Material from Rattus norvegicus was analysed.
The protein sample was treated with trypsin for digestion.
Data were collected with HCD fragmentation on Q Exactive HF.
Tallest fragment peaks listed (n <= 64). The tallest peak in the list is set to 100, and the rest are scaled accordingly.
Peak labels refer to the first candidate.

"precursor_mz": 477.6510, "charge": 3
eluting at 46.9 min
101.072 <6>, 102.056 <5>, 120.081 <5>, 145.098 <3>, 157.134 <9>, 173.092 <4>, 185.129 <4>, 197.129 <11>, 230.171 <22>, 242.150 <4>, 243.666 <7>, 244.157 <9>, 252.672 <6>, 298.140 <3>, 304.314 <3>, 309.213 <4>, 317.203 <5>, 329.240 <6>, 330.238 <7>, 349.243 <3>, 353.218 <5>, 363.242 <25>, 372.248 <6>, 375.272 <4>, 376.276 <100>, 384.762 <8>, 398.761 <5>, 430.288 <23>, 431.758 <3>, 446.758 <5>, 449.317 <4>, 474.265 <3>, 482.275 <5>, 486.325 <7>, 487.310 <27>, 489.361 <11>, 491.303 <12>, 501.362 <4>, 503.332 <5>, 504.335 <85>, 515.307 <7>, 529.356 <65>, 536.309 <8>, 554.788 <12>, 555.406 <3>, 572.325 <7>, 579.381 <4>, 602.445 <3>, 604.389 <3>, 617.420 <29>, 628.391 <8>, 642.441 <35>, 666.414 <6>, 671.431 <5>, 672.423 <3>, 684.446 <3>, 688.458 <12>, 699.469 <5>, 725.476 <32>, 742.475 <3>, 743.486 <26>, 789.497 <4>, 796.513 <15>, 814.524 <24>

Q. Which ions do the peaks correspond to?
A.
| m/z | ion |
|---|---|
| 376.28 | y1 +K[TMT6plex] |
| 504.34 | y2 +Q |
| 252.67 | y2++ |
| 617.42 | y3 +L |
| 309.21 | y3++ |
| 688.46 | y4 +A |
| 789.50 | y5 +T |
| 317.20 | b1 +[TMT6plex]-S |
| 430.29 | b2 +L |
| 529.36 | b3 +V |
| 642.44 | b4 +L |
| 743.49 | b5 +T |
| 814.52 | b6 +A |
| 486.33 | y2-H2O |
| 487.31 | y2-NH3 |
| 244.16 | y2-NH3++ |
| 671.43 | y4-NH3 |
| 725.48 | b5-H2O |
| 796.51 | b6-H2O |
| 501.36 | a3 |
| 145.10 | int. TA-CO |
| 157.13 | int. AL-CO |
| 173.09 | int. TA |
| 185.13 | int. AL |
| 242.15 | int. LQ |
| 101.07 | immonium Q |
| 230.17 | cleaved tag |

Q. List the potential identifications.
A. [TMT6plex]-SLVLTALQK[TMT6plex] [0.99]

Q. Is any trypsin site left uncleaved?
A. The peptide contains none.